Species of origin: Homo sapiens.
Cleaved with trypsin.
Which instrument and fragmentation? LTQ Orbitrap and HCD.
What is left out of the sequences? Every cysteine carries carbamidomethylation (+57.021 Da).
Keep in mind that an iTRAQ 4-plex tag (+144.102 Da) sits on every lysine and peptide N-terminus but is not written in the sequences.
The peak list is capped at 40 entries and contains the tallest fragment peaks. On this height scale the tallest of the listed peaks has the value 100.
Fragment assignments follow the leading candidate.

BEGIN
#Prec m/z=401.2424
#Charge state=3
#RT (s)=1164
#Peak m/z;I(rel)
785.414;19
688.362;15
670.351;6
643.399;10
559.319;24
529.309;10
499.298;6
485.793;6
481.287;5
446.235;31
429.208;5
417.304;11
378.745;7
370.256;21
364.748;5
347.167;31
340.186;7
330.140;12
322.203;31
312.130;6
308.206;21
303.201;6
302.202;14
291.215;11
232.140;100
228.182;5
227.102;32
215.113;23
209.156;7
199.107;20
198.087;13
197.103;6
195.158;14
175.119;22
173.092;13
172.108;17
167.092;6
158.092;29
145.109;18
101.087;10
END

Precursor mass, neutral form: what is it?
With 1.00728 as the proton mass, (m/z − 1.00728) × 3 = 1200.705 Da.

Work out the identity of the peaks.
| m/z | ion |
|---|---|
| 145.11 | intact tag |
| 158.09 | y1-NH3 |
| 175.12 | y1 |
| 199.11 | PE-CO internal |
| 209.16 | b1²⁺ |
| 215.11 | y2-NH3 |
| 227.10 | PE internal |
| 232.14 | y2 |
| 322.20 | b3²⁺ |
| 330.14 | y3-NH3 |
| 340.19 | PEL internal |
| 347.17 | y3 |
| 378.75 | b4²⁺ |
| 417.30 | b1 |
| 429.21 | y4-NH3 |
| 446.24 | y4 |
| 485.79 | b6²⁺ |
| 559.32 | y5 |
| 643.40 | b3 |
| 670.35 | y6-H2O |
| 688.36 | y6 |
| 785.41 | y7 |

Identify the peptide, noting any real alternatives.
{"KPELVN[Deamidated]GR": 0.99}

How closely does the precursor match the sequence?
m/z (calc) = 401.2429; error = -1.4 ppm.

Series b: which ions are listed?
b1, b3, b4 and b6.

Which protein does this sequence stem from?
C4b-binding protein alpha chain (C4BPA, P04003), residues 486 to 493.